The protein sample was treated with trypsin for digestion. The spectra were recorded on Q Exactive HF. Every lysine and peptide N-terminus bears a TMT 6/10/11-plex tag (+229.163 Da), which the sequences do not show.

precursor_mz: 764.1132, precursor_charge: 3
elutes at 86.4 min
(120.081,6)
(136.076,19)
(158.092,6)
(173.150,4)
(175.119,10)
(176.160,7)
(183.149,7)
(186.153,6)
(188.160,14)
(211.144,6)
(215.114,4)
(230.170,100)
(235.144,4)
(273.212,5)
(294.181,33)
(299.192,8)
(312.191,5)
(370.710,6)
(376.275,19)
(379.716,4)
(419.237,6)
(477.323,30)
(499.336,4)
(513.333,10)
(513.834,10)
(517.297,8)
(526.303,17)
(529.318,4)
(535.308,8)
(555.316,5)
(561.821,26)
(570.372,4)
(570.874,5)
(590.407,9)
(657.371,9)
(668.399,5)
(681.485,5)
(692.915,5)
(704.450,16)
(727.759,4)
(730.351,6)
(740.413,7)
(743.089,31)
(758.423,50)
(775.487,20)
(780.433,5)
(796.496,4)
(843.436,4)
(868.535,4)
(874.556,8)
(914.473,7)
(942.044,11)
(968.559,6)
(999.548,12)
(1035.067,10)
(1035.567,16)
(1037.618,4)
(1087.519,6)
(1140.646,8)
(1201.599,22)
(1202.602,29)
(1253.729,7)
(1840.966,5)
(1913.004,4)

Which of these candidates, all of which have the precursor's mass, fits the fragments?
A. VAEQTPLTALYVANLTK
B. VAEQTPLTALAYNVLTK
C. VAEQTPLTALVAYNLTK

A: VAEQTPLTALYVANLTK. In terms of matched b and y ions, the counts are 13 for A, 10 for B and 11 for C.

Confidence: near certain
Peaks accounted for:
376.28 y1
477.32 y2
590.41 y3
704.45 y4
775.49 y5
874.56 y6
1037.62 y7
529.32 b3
657.37 b4
758.42 b5
968.56 b7
1140.65 b9
1253.73 b10
740.41 b5-H2O
294.18 int TPL-H2O
312.19 int TPL
136.08 imm. Y
230.17 whole tag